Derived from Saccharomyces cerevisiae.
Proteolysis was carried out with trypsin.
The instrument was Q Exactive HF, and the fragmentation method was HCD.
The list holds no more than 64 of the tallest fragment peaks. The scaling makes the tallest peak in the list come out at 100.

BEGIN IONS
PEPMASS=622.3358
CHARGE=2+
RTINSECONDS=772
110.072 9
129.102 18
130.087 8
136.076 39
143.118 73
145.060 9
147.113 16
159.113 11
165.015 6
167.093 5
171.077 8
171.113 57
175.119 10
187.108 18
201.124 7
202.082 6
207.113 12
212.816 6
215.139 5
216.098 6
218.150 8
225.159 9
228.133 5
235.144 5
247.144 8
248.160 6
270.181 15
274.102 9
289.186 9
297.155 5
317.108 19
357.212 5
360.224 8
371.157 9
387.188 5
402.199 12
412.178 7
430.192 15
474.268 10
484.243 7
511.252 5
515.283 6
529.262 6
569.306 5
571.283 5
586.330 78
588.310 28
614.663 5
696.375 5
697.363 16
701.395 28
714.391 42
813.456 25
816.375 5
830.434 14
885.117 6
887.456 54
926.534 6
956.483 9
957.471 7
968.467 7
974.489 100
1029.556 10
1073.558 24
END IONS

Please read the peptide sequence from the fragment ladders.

Converting the precursor at m/z 622.3358 (2+) to neutral mass gives 1242.657 Da.

The y series goes from the C-terminus, and its starting value is water plus a proton (19.018):
y1 147.113: +128.095 = K
y2 218.150: +71.037 = A
y3 289.186: +71.036 = A
y4 360.224: +71.038 = A
y5 474.268: +114.044 = N
y6 588.310: +114.042 = N
y7 701.395: +113.085 = L/I
y8 830.434: +129.039 = E
y9 887.456: +57.022 = G
y10 974.489: +87.033 = S
y11 1073.558: +99.069 = V
Last y ion to whole peptide (MH+): 170.11 = maybe A + V, or G + L/I; order not shown

b ions read from the N-terminal end; the starting point is a proton (1.007):
b2 171.113: +170.106 = maybe A + V, or G + L/I; order not shown
b3 270.181: +99.068 = V
b4 357.212: +87.031 = S

Partial sequence: <170.106>VSGELNNAAAK. L stands for leucine or isoleucine, which have the same mass.

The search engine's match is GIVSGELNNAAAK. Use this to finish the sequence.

The gap of 170.106 is GI, calculated 170.106.
Total: 1242.657 Da calculated, 1242.657 Da from the precursor.

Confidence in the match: 0.99
Fragment ions:
| m/z | ion |
|---|---|
| 147.113 | y1+ |
| 218.150 | y2+ |
| 289.186 | y3+ |
| 360.224 | y4+ |
| 474.268 | y5+ |
| 588.310 | y6+ |
| 701.395 | y7+ |
| 830.434 | y8+ |
| 887.456 | y9+ |
| 974.489 | y10+ |
| 1073.558 | y11+ |
| 171.113 | b2+ |
| 270.181 | b3+ |
| 357.212 | b4+ |
| 129.102 | y1-H2O+ |
| 130.087 | y1-NH3+ |
| 201.124 | y2-NH3+ |
| 571.283 | y6-NH3+ |
| 956.483 | y10-H2O+ |
| 957.471 | y10-NH3+ |
| 143.118 | a2+ |
| 145.060 | internal SG |
| 159.113 | internal VS-CO |
| 187.108 | internal VS |
| 228.133 | internal LN |
| 274.102 | internal SGE |
| 387.188 | internal SGEL |